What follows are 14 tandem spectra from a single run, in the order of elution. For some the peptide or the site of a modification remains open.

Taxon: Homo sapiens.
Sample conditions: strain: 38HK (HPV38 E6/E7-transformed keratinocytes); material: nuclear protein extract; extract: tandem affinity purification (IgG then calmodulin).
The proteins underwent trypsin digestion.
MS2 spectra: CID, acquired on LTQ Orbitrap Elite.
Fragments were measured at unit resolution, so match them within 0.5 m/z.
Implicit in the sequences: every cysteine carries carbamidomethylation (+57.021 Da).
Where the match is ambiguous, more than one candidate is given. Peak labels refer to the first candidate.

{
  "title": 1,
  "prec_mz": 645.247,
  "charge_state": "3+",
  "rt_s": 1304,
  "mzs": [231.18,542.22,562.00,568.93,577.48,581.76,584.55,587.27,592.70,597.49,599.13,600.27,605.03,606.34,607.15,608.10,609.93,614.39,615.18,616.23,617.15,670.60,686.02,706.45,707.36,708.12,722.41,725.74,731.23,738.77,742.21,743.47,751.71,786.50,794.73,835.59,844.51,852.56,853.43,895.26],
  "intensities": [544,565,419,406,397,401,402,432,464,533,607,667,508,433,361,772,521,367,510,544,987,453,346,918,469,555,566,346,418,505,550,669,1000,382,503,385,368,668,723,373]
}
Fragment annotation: [(231.18, "b2"), (577.48, "y5"), (615.18, "b11 2+"), (706.45, "y6"), (707.36, "y6 isotope"), (742.21, "b7"), (751.71, "y13 2+"), (794.73, "y14 2+"), (835.59, "y7"), (852.56, "y15 2+")]
Interpretation: DDDSGDHDQNEENSTQK
ID confidence: very strong, 99%
Elemental formula: C72H108N24O39

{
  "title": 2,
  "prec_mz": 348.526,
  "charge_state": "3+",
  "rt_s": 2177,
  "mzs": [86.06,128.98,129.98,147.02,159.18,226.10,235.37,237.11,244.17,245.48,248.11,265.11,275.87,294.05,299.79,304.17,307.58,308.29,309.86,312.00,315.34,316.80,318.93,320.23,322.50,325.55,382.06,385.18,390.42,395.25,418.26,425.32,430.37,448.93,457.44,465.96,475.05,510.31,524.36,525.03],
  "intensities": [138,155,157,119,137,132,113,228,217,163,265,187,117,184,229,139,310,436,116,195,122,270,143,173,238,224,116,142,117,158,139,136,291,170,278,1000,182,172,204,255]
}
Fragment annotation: [(147.02, "y1"), (248.11, "y2"), (308.29, "b3"), (395.25, "y3"), (465.96, "y8 2+")]
Interpretation: LGHLNNFTK
ID confidence: very strong, 99%
Elemental formula: C47H74N14O13

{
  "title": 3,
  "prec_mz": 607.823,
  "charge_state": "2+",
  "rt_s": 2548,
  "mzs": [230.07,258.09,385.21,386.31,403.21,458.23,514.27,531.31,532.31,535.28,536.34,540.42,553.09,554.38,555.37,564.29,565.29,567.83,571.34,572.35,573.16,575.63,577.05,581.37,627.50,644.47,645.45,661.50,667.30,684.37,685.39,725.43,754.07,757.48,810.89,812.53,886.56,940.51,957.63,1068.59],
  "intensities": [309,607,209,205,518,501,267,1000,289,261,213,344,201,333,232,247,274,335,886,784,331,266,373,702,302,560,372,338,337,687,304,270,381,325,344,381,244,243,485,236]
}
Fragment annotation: [(458.23, "b4"), (571.34, "y5"), (644.47, "b6"), (757.48, "y7"), (886.56, "y8"), (940.51, "b9"), (1068.59, "b10")]
Interpretation: QISEDAKAPQK
ID confidence: moderate, 80%

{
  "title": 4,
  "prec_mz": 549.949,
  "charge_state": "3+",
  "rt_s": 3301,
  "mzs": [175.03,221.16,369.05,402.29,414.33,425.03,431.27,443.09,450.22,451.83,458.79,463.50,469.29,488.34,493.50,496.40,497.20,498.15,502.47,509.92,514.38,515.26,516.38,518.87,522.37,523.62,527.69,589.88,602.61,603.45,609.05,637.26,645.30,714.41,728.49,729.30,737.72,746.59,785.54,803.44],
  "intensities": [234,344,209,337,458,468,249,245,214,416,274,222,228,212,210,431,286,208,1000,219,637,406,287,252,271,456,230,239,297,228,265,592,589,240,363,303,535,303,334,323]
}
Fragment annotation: [(175.03, "b2 or y1"), (402.29, "y8 2+"), (414.33, "b9-H2O 2+ or b5-NH3"), (431.27, "b5"), (443.09, "b10-H2O 2+"), (451.83, "b10 2+"), (458.79, "y9 2+"), (493.50, "y10-H2O 2+"), (502.47, "y10 2+"), (602.61, "y5"), (645.30, "b7 or y13 2+"), (714.41, "b8-H2O"), (737.72, "y15 2+ or b16 2+"), (746.59, "y7"), (803.44, "y8")]
Interpretation: SSNAATISIGGSGELQR
ID confidence: strong, 90%
Elemental formula: C66H114N22O27

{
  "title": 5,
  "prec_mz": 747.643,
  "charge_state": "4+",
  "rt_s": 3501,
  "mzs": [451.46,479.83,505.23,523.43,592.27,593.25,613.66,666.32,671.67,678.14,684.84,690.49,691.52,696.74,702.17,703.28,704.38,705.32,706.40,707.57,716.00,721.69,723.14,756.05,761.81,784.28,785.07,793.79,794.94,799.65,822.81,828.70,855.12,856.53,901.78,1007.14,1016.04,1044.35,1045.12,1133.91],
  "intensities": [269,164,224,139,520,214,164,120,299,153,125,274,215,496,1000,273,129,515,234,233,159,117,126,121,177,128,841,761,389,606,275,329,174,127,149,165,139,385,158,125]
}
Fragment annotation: [(451.46, "y8 2+"), (479.83, "y9 2+"), (505.23, "y4"), (592.27, "y5"), (593.25, "y5 isotope"), (696.74, "b18 3+"), (702.17, "y13 2+"), (705.32, "y6"), (706.40, "y6 isotope"), (793.79, "b13 2+"), (799.65, "b21 3+"), (828.70, "b22 3+"), (1044.35, "b18 2+")]
Interpretation: QQQQLLQRPSHLQPPSYGPVLSPM[Oxidation]NK
ID confidence: strong, 90%
Elemental formula: C131H211N39O39S

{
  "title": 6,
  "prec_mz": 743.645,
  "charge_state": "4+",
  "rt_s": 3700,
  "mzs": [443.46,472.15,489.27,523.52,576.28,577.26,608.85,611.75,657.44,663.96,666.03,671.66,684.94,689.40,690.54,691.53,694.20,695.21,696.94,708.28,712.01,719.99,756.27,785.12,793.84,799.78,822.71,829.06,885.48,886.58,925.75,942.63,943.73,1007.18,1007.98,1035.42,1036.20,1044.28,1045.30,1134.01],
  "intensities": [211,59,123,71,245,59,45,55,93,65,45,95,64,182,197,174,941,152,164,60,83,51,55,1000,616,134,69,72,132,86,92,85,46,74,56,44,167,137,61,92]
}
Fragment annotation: [(443.46, "y8 2+"), (489.27, "y4"), (576.28, "y5"), (577.26, "y5 isotope"), (684.94, "y13-H2O 2+"), (689.40, "y6"), (694.20, "y13 2+"), (793.84, "b13 2+"), (799.78, "b21 3+"), (885.48, "y8"), (886.58, "y8 isotope"), (1044.28, "b18 2+ or y19-H2O 2+")]
Interpretation: QQQQLLQRPSHLQPPSYGPVLSPMNK
ID confidence: weak, 60%

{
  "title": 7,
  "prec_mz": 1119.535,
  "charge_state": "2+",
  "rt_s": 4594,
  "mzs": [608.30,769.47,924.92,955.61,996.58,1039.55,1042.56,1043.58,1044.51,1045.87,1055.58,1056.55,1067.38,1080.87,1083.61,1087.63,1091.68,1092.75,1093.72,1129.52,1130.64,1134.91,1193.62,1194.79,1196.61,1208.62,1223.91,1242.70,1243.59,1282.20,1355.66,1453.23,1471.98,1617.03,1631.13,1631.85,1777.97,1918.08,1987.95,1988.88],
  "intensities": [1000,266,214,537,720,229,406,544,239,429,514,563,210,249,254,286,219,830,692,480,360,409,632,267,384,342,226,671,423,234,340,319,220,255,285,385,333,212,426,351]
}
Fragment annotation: [(608.30, "y5"), (769.47, "b7"), (955.61, "y8"), (996.58, "b9"), (1042.56, "y9"), (1091.68, "b10-H2O"), (1129.52, "y10"), (1130.64, "y10 isotope"), (1196.61, "b11"), (1242.70, "y11"), (1243.59, "y11 isotope"), (1355.66, "y12"), (1987.95, "y18"), (1988.88, "y18 isotope")]
Interpretation: HLATAQFNLLSSTMDQMSSR
ID confidence: strong, 90%
Elemental formula: C93H152N28O32S2

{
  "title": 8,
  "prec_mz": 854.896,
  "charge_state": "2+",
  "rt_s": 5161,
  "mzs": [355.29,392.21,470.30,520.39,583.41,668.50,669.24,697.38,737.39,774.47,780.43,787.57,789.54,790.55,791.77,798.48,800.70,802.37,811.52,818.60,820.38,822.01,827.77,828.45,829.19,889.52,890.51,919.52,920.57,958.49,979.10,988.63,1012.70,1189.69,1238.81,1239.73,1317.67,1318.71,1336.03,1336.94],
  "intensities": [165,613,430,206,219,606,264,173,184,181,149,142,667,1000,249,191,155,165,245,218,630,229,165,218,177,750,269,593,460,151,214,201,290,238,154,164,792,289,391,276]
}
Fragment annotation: [(392.21, "y3"), (520.39, "y4"), (790.55, "y8"), (802.37, "b8-H2O"), (820.38, "b8"), (889.52, "y9"), (890.51, "y9 isotope"), (919.52, "b9"), (958.49, "b10-H2O"), (988.63, "y10"), (1189.69, "b13"), (1317.67, "b14"), (1318.71, "b14 isotope")]
Interpretation: DASEGCTVVGGGVQPYL
ID confidence: strong, 90%
Elemental formula: C72H113N19O27S

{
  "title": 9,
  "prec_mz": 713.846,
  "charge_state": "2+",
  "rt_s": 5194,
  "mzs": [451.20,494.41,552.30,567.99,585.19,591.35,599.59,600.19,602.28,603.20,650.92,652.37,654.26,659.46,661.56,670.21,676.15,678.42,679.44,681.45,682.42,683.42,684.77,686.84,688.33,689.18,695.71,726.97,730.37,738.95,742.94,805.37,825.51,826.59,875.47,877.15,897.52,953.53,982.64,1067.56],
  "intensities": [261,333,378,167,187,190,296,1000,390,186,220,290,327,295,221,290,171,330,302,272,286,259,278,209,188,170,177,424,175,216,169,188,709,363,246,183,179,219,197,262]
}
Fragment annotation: [(451.20, "y3"), (552.30, "y4"), (585.19, "b5-NH3"), (600.19, "y9 2+"), (602.28, "b5"), (603.20, "b5 isotope"), (825.51, "y6"), (826.59, "y6 isotope"), (875.47, "b7"), (953.53, "y7"), (1067.56, "y8")]
Interpretation: DLMNQLCTYIR
ID confidence: very strong, 99%
Elemental formula: C60H99N17O19S2

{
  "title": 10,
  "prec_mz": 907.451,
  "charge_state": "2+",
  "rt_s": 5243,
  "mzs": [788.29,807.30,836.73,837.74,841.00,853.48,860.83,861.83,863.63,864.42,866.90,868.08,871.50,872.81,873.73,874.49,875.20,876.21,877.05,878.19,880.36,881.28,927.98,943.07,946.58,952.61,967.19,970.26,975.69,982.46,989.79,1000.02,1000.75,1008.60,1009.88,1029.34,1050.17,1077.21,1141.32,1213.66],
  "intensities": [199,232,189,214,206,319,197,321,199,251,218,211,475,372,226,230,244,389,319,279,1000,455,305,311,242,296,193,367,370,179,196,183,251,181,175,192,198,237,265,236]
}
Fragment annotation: [(871.50, "y6"), (970.26, "y7"), (1213.66, "y9")]
Interpretation: FLNILDQVCIQCYK
ID confidence: weak, 60%

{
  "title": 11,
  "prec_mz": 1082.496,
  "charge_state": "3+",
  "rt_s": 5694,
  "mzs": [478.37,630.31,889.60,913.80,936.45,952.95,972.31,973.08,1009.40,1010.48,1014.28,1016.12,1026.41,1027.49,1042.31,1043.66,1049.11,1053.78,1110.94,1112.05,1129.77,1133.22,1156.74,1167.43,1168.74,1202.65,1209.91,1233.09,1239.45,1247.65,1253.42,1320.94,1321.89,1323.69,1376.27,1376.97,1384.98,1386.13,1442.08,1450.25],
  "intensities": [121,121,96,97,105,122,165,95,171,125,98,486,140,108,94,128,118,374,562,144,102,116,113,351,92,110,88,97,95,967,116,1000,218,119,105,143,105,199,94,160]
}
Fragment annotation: [(478.37, "b4"), (630.31, "y9 2+"), (936.45, "y14 2+"), (972.31, "y15 2+"), (1009.40, "b8-NH3"), (1010.48, "b8-NH3 isotope"), (1026.41, "b8"), (1027.49, "b8 isotope"), (1053.78, "y16 2+"), (1110.94, "y17 2+"), (1167.43, "y18 2+"), (1320.94, "y20 2+"), (1384.98, "y21 2+")]
Interpretation: NSFEQFCINYANEQLQYYFNQHIFK
ID confidence: strong, 90%
Elemental formula: C150H205N37O43S

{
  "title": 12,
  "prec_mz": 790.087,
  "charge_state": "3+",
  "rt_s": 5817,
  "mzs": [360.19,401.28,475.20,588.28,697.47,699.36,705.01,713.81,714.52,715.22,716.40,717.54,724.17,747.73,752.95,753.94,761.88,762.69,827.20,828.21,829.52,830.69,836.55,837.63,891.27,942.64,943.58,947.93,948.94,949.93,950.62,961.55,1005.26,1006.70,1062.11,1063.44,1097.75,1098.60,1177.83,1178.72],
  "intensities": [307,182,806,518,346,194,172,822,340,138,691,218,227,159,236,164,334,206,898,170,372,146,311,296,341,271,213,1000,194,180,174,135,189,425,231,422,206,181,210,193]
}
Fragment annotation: [(360.19, "y3"), (475.20, "y4"), (588.28, "y5"), (699.36, "y6-NH3"), (713.81, "b13 2+"), (716.40, "y6"), (717.54, "y6 isotope"), (829.52, "y7"), (830.69, "y7 isotope"), (836.55, "y15 2+"), (942.64, "y8"), (1006.70, "y18 2+"), (1063.44, "y19 2+")]
Interpretation: NQILNLTTDNANILLQIDNAR via the M+1 peak
ID confidence: strong, 90%
Elemental formula: C100H171N31O35

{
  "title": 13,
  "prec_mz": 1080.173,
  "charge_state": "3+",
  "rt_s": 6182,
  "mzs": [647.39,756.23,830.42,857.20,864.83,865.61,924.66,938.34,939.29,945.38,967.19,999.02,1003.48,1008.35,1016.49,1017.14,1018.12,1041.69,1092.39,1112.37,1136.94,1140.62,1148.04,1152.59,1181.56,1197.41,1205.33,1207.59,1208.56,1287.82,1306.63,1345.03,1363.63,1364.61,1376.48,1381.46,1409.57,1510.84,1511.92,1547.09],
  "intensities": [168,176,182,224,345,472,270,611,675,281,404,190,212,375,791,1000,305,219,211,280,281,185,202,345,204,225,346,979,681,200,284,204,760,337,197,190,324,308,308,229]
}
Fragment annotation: [(756.23, "y12 2+"), (830.42, "y6"), (864.83, "b16 2+"), (938.34, "b17 2+"), (945.38, "y7"), (967.19, "b18 2+"), (1016.49, "b19 2+"), (1092.39, "y8"), (1140.62, "b11-H2O"), (1148.04, "b21 2+"), (1197.41, "y20 2+"), (1205.33, "b22 2+"), (1207.59, "y9"), (1208.56, "y9 isotope"), (1287.82, "b12"), (1306.63, "y10"), (1363.63, "y11"), (1364.61, "y11 isotope"), (1510.84, "y12"), (1511.92, "y12 isotope"), (1547.09, "b27 2+ or y27-H2O 2+")]
Interpretation: KLPGYTDAALQEAQEIFGVDFDYDEFEK
ID confidence: strong, 90%
Elemental formula: C148H212N32O50

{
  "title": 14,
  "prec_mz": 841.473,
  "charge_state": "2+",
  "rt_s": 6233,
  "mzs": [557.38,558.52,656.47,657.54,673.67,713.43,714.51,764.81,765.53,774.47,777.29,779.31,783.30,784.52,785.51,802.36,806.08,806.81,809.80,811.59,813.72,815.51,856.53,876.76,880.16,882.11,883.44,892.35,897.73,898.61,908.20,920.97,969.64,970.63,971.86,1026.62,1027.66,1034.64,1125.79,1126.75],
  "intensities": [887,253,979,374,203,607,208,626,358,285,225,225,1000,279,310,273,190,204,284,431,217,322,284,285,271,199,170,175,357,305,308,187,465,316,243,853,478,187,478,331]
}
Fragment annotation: [(557.38, "b4"), (558.52, "b4 isotope"), (656.47, "b5"), (657.54, "b5 isotope"), (713.43, "y6"), (714.51, "y6 isotope"), (784.52, "y7"), (785.51, "b6"), (897.73, "y8"), (969.64, "b8"), (970.63, "b8 isotope"), (1026.62, "y9"), (1027.66, "y9 isotope"), (1125.79, "y10"), (1126.75, "y10 isotope")]
Interpretation: KWLEVEIAPDIRGR
ID confidence: strong, 90%
Elemental formula: C76H124N22O21